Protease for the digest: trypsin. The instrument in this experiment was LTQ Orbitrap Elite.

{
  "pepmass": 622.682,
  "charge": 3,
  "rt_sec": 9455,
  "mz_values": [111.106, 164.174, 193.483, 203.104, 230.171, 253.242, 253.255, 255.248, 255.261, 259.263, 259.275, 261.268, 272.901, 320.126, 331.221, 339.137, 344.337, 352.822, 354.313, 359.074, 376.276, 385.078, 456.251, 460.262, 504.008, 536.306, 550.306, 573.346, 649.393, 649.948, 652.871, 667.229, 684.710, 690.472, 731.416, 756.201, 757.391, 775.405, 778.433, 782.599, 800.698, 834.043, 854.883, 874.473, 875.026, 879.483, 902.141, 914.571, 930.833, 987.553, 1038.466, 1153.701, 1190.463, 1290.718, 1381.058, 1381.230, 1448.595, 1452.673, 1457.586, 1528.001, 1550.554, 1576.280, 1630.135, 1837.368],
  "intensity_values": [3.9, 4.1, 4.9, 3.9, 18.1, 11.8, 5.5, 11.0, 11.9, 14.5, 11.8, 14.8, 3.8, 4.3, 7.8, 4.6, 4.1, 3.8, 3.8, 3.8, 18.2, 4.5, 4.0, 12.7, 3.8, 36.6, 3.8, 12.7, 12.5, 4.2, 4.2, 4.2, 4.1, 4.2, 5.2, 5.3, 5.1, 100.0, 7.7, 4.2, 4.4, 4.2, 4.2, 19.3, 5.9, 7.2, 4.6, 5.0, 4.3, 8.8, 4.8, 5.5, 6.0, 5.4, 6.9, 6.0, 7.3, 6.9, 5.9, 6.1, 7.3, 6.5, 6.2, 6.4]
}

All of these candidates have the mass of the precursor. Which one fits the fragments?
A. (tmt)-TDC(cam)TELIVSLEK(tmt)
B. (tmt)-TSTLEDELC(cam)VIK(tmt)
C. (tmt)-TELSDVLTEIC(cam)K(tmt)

Answer: C
Per candidate, the matched b and y ions number 2 for A, 2 for B and 11 for C.

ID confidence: high
Fragment annotation: {"376.28": "y1", "536.31": "y2", "649.39": "y3", "778.43": "y4", "879.48": "y5", "331.22": "b1", "460.26": "b2", "573.35": "b3", "775.41": "b5", "874.47": "b6", "987.55": "b7", "757.39": "b5-H2O", "230.17": "tag ion"}